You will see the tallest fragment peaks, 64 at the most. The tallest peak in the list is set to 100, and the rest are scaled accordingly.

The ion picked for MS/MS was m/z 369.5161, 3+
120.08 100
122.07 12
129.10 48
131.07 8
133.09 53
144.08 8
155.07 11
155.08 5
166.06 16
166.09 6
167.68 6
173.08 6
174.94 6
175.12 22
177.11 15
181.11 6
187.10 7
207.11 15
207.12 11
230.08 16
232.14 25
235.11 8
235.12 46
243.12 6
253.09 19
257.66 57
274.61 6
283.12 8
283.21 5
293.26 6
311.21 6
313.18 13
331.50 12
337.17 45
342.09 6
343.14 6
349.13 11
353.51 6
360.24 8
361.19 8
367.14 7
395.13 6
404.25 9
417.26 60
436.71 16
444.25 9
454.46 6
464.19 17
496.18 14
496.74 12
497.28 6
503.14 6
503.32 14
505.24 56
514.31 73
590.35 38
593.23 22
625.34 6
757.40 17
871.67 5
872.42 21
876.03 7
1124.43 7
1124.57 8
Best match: PHDNEPGKGR, very high, 99%
Modifications: none
Calculated mass: 1105.5265 Da
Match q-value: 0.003
Protein match: PAX3- and PAX7-binding protein 1 (PAXBP1, Q9Y5B6)
Location: 243-252
Observed mass: 1105.526 Da
Fragment assignments:
* 514.31 = y5
* 417.26 = y4
* 257.66 = y5^2
* 505.24 = y9^2
* 235.12 = b2
* 337.17 = y9^3
* 232.14 = y2
* 593.23 = b5
* 175.12 = y1
* 872.42 = y8
* 253.09 = internal HD
* 757.40 = y7
* 464.19 = b4
* 436.71 = y8^2
* 230.08 = internal DN
* 496.18 = internal HDNE
* 313.18 = y6-H2O^2
* 496.74 = y9-NH3^2
* 207.12 = a2
* 360.24 = y3
* 367.14 = internal HDN
* 497.28 = y5-NH3
* 625.34 = y6-H2O
* 155.08 = internal PG

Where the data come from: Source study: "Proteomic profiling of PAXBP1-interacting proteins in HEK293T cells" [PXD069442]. The sample was taken from Homo sapiens. Sample conditions: strain: HEK293T; material: cells; extract: in-gel tryptic digest of gel slices. The proteins underwent trypsin digestion. Fragmentation: HCD; instrument: Orbitrap Fusion.